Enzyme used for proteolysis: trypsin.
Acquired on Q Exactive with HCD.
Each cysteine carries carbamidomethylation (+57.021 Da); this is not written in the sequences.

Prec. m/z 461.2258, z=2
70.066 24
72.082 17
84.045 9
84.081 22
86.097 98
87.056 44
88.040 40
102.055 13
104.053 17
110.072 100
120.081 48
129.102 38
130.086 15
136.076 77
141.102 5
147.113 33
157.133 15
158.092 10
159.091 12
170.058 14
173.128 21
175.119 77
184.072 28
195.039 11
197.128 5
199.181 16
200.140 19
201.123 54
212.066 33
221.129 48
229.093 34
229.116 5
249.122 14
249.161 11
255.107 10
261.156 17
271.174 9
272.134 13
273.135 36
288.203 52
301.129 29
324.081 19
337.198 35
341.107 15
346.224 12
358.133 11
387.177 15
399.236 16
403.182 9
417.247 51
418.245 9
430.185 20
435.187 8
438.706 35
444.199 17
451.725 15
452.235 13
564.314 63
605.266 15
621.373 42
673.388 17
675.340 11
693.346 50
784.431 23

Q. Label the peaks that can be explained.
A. 175.119 -> y1 +R; 288.203 -> y2 +I; 417.247 -> y3 +E; 564.314 -> y4 +F; 229.093 -> b2 +NN; 358.133 -> b3 +E; 158.092 -> y1-17; 271.174 -> y2-17; 399.236 -> y3-18; 675.340 -> y5-18; 212.066 -> b2-17; 341.107 -> b3-17; 87.056 -> a1; 84.045 -> imm E-18; 86.097 -> imm L/I; 102.055 -> imm E; 120.081 -> imm F

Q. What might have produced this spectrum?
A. NNEFEIR
Est. probability: 99%